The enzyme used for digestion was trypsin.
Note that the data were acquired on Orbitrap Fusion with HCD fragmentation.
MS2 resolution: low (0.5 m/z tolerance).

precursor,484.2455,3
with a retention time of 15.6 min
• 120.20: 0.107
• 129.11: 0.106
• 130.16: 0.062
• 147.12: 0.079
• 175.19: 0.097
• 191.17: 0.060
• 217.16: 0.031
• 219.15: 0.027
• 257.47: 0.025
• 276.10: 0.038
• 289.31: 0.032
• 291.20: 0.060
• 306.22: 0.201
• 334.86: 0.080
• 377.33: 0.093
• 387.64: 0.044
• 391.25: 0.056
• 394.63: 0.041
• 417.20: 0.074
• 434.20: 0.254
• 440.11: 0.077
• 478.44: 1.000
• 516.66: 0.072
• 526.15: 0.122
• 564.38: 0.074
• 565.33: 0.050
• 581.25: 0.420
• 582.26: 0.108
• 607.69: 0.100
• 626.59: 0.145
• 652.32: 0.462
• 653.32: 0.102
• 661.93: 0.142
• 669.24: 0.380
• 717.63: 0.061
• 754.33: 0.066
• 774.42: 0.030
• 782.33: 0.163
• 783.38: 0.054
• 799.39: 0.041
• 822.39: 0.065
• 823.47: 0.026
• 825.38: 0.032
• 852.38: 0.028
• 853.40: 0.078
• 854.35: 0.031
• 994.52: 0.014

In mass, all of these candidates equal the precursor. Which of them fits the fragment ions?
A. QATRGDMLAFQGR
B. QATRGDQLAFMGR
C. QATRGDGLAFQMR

C = QATRGDGLAFQMR. Matching the b and y ions to the spectrum gives 7 for A, 8 for B and 13 for C.

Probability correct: 0.99
Explained peaks: 175.19 y1; 306.22 y2; 434.20 y3; 581.25 y4; 291.20 y4^2+; 652.32 y5; 822.39 y7; 994.52 y9; 626.59 y11^2+; 661.93 y12^2+; 799.39 b8; 417.20 y3-NH3; 391.25 b8-H2O^2+; 852.38 b9-H2O; 853.40 b9-NH3; 478.44 precursor-H2O^3+; 120.20 imm. F; 582.26 y4 isotope; 653.32 y5 isotope; 823.47 y7 isotope; 854.35 b9-NH3 isotope